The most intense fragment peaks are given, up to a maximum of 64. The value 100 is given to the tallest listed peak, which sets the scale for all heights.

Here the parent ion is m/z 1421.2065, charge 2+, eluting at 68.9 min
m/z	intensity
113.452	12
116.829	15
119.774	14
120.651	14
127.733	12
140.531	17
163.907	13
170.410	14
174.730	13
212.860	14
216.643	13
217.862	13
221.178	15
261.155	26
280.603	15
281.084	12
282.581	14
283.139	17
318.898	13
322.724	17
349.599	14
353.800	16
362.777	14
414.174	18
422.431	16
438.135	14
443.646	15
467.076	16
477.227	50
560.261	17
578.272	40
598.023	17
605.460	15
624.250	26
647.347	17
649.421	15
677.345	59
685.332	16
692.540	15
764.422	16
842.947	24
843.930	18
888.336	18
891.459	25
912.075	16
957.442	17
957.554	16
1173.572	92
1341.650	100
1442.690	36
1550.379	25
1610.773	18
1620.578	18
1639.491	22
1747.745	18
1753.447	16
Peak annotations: 261.155 y2, 477.227 y4, 578.272 y5, 677.345 y6, 560.261 y5-H2O
Top hit: SSSAGFSFGTGVINSTPAPANTIVTSENK (0.60) / something unlisted (0.40)

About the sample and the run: Sampled organism(s): Homo sapiens. Conditions of this sample: clinical group: histologically normal; time: adult; material: CD8+ T cells; extract: basic reversed-phase peptide fractionation; method: basic reversed-phase fractionation, LTQ Orbitrap Elite; fraction: 21. Peptides were produced with trypsin as the protease. The peptide ions were fragmented by HCD.